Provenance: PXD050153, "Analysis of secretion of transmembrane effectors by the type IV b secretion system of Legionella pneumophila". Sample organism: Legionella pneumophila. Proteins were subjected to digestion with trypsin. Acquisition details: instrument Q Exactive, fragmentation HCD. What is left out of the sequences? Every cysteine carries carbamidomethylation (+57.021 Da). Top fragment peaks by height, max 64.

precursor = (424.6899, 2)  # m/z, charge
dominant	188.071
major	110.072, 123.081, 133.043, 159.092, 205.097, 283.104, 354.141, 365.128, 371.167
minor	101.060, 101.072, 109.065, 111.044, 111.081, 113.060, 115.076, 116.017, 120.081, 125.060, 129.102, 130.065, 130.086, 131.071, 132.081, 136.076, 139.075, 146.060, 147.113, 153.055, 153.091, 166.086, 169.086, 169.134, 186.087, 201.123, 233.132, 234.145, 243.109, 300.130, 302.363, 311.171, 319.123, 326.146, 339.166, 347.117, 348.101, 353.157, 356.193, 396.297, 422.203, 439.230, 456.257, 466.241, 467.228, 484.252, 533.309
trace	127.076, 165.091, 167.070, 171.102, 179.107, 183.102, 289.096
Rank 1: QGNALCW (very strong)
Molecular formula: C36H53N11O11S
Calculated mass: 847.3647 Da
Error: +0.7 ppm
Explained intensity: 38%
Source protein: Small ribosomal subunit protein uS11 (rpsK, Q5ZYM0)
Protein positions: 41-47
Observed mass: 847.365 Da
Annotated peaks:
W immonium	159.09
C(cam) immonium	133.04
y1	205.10
b4-NH3	354.14
b3-NH3	283.10
b4	371.17
y2	365.13
y2-H2O	347.12
b4-H2O	353.16
GNA internal	243.11
b3	300.13
b5-H2O	466.24
b5	484.25
b5-NH3	467.23
a5	456.26
GNAL internal	356.19
a1	101.07
b2	186.09